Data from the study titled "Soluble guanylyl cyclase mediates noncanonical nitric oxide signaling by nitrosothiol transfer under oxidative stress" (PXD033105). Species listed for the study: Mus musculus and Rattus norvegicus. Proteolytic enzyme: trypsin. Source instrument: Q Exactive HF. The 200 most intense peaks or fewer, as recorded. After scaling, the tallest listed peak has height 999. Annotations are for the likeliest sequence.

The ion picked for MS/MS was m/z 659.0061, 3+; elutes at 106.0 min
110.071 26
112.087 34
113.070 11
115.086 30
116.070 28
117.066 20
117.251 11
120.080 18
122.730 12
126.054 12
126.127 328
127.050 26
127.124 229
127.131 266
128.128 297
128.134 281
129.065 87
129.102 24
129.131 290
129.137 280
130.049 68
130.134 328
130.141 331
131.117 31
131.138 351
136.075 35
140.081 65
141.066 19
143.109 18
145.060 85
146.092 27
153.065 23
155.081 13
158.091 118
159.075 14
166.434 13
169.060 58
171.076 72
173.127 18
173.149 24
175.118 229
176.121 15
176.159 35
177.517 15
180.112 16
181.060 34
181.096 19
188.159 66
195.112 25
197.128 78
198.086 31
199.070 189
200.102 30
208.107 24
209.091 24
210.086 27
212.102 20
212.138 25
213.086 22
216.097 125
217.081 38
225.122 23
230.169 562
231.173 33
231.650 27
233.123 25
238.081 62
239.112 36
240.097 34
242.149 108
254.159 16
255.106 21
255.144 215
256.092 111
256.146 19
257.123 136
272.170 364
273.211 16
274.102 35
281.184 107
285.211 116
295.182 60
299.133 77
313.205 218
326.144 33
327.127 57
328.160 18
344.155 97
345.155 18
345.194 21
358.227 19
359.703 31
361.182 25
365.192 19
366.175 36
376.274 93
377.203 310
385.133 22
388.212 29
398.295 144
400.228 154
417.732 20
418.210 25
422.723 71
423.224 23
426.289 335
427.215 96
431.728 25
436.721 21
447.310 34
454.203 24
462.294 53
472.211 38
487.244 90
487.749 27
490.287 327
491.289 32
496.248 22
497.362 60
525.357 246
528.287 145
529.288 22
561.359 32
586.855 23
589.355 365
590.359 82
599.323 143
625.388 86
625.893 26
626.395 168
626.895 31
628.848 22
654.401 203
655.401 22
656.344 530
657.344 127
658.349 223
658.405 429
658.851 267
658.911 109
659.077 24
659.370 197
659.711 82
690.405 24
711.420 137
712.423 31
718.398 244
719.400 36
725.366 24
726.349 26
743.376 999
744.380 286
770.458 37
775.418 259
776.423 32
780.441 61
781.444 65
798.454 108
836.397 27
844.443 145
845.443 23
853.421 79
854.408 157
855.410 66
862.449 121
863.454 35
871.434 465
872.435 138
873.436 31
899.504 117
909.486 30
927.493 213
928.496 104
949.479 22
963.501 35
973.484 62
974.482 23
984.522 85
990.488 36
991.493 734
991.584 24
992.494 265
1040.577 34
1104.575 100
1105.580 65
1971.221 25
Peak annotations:
y1 175.118
y2 272.170
y3 400.228
y4 528.287
y5 599.323
y6 656.344
y7 743.376
y8 871.434
y9 984.522
b1 377.203
b2 490.287
b3 589.355
b4 718.398
b5 775.418
b6 862.449
b7 991.493
b8 1104.575
y1-NH3 158.091
y2-H2O 254.159
y2-NH3 255.144
y7-H2O 725.366
y7-NH3 726.349
y8-H2O 853.421
y8-NH3 854.408
y8-H2O++ 427.215
b2-CH4SO 426.289
b3-CH4SO 525.357
b4-CH4SO 654.401
b5-CH4SO 711.420
b6-CH4SO 798.454
b6-H2O 844.443
b7-CH4SO 927.493
b7-H2O 973.484
b8-CH4SO 1040.577
a2 462.294
a3 561.359
a4 690.405
a7 963.501
GS-CO internal 117.066
GS-H2O internal 127.050
GA internal 129.065
GS internal 145.060
QS-H2O internal 198.086
SE-H2O internal 199.070
AQ internal 200.102
QS internal 216.097
SE internal 217.081
LQ internal 242.149
EGS-H2O internal 256.092
QQ internal 257.123
EGS internal 274.102
AQQ internal 328.160
QSGA internal 344.155
immonium R-NH3 112.087
tag ion 230.169
tag reporter 126.127
tag reporter 127.124
tag reporter 127.131
tag reporter 128.128
tag reporter 128.134
tag reporter 129.131
tag reporter 129.137
tag reporter 130.134
tag reporter 130.141
tag reporter 131.138
y1 13C 176.121
tag ion 13C 231.173
y2-NH3 13C 256.146
QSGA internal 13C 345.155
b2 13C 491.289
y4 13C 529.288
b3 13C 590.359
b4-CH4SO 13C 655.401
y6 13C 657.344
b5-CH4SO 13C 712.423
b4 13C 719.400
y7 13C 744.380
b5 13C 776.423
b6-H2O 13C 845.443
y8-NH3 13C 855.410
b6 13C 863.454
y8 13C 872.435
y8 13C2 873.436
b7-CH4SO 13C 928.496
b7-H2O 13C 974.482
b7 13C 992.494
b8 13C 1105.580
Proposed peptides:
1. (+229.16)-M(+15.99)LVEGSELQSGAQQPR (prob. 0.99)
Modified residues: a TMT 6/10/11-plex tag on the N-terminus and oxidation on M1; Calculated monoisotopic mass: 1974.0043 Da; Precursor error: -4.0 ppm; Neutral mass: 1973.996 Da; Stretches of unproven order: none